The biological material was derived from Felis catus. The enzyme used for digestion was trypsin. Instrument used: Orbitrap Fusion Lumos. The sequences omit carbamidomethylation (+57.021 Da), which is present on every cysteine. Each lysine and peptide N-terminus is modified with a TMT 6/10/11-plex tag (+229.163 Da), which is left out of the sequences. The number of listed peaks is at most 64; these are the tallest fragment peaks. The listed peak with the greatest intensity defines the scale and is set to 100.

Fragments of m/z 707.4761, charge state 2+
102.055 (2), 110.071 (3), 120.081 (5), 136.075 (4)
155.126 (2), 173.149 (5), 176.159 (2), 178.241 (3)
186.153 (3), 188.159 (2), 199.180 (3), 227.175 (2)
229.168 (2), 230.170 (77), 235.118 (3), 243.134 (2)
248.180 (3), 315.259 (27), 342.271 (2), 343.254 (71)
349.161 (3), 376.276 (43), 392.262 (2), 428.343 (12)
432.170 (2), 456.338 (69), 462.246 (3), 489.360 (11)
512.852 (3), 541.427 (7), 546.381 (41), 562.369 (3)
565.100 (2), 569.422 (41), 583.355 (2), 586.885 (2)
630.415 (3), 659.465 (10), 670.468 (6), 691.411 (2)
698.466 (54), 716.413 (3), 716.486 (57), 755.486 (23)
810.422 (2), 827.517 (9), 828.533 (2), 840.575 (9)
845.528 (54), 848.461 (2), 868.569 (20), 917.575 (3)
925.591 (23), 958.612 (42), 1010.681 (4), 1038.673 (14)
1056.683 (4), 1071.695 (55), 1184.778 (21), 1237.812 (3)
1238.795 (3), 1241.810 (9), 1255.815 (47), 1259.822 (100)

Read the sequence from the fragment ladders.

Precursor: m/z 707.4761; charge: 2+; neutral mass: 1412.938 Da.

The y series is read from the C-terminus and starts from water plus a proton (19.018):
y1 376.276: +357.258 = K(+229.16)
y2 489.360: +113.084 = L/I
y3 546.381: +57.021 = G
y4 659.465: +113.084 = L/I
y5 716.486: +57.021 = G
y6 845.528: +129.042 = E
y7 958.612: +113.084 = L/I
y8 1071.695: +113.083 = L/I
End of the y ladder to MH+: 342.25 = L/I with the terminal +229.16

With a proton (1.007) as the starting point, the b ladder from the N-terminus reads:
b1 343.254: +342.247 = L/I with the terminal +229.16
b2 456.338: +113.084 = L/I
b3 569.422: +113.084 = L/I
b4 698.466: +129.044 = E
b5 755.486: +57.020 = G
b6 868.569: +113.083 = L/I
b7 925.591: +57.022 = G
b8 1038.673: +113.082 = L/I
The last b ion falls 357.26 short of MH+ minus water, which corresponds to K(+229.16)

The matching sequence is LLIEGLGLK, which has a calculated mass of 1412.937 Da. Telling L from I takes more than these masses.

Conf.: 0.99
Assignments:
ion	m/z
imm(E)	102.055
internal LI-CO	199.180
internal LI	227.175
tag ion	230.170
internal IE	243.134
a1+	315.259
b1+	343.254
y1+	376.276
a2+	428.343
b2+	456.338
y2+	489.360
a3+	541.427
y3+	546.381
b3+	569.422
y4+	659.465
a4+	670.468
b4+	698.466
y5+	716.486
b5+	755.486
y6-H2O+	827.517
a6+	840.575
y6+	845.528
b6+	868.569
b7+	925.591
y7+	958.612
a8+	1010.681
b8+	1038.673
y8+	1071.695